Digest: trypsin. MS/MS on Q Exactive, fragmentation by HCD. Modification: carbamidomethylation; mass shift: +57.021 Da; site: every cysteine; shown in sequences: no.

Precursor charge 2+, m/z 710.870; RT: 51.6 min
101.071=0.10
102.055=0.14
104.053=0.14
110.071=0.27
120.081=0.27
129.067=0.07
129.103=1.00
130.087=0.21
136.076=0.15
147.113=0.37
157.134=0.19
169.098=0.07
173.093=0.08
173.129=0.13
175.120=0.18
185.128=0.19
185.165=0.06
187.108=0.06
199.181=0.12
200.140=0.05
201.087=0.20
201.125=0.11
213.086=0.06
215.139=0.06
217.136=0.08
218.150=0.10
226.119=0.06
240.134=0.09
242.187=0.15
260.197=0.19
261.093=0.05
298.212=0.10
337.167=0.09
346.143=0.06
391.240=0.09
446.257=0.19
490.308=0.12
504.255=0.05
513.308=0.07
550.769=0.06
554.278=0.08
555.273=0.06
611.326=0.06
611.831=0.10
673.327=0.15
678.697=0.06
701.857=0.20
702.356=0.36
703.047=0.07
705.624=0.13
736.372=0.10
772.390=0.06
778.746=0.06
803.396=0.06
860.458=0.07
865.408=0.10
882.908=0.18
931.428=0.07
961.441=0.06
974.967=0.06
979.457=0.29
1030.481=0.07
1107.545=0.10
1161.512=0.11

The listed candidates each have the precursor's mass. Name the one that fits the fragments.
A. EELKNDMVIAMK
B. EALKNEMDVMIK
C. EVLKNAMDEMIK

Answer: B

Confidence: near certain
Interpreted peaks:
102.055 a1
104.053 immonium M
129.103 y1-H2O
130.087 y1-NH3
147.113 y1
173.093 a2
201.087 b2
242.187 y2-H2O
260.197 y2
346.143 MDV internal
391.240 y3
490.308 y4
554.278 y9 2+
701.857 precursor-H2O 2+
702.356 precursor-NH3 2+
736.372 y6
865.408 y7
931.428 b8
961.441 y8-H2O
979.457 y8
1030.481 b9
1107.545 y9
1161.512 b10